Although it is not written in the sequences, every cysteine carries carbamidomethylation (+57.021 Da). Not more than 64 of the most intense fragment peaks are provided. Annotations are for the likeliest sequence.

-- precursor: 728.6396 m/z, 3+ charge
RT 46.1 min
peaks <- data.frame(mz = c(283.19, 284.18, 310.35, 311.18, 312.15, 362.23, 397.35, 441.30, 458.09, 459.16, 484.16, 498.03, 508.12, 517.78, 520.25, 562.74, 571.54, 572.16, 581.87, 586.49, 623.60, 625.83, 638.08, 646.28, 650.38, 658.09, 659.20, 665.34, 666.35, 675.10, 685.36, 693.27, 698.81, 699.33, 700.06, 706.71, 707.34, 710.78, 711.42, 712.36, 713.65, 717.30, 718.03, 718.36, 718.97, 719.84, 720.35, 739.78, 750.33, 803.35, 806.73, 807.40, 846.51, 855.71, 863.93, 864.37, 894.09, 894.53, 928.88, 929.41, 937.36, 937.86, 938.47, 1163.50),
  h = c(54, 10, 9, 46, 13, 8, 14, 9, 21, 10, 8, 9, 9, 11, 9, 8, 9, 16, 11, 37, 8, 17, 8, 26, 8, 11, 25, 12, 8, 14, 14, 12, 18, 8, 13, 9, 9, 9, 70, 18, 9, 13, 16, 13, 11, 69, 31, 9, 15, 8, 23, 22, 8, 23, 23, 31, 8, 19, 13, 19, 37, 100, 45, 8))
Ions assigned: 283.19 [a2], 311.18 [b2], 362.23 [y3], 458.09 [b3], 520.25 [y9++], 572.16 [b4], 650.38 [b11-H2O++], 659.20 [b5 or b11++], 698.81 [y12++], 720.35 [y6-H2O], 806.73 [y14++], 863.93 [y15++], 937.86 [y16++]
Interpretation: FYFNSENNEDGEKTM(ox)QSK (confidence 90%)
Modifications: oxidation on M15 | Molecular formula: C92H134N24O36S | Calculated mass: 2182.9113 Da | Precursor mass error: -6.6 ppm | Intensity explained: 32% | Bond coverage: 6 of 17 | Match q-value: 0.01 | Protein: Uncharacterized protein (AB1Y20_004969, A0AB34J568) | Organism: Prymnesium parvum | Observed mass: 2182.897 Da | Order taken from the database: F1-Y2, S5-E6, N7-E9, D10-M15, Q16-K18

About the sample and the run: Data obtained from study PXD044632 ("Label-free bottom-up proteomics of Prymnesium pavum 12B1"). Sample origin: Prymnesium parvum. Sample details: strain: 12B1; material: lyophilized cell pellet; extract: tryptic peptides (urea/SDS lysate). Protein digestion was performed with trypsin. The measurements used Orbitrap Fusion as the mass spectrometer and CID for fragmentation. Fragments were measured at unit resolution, so match them within 0.5 m/z.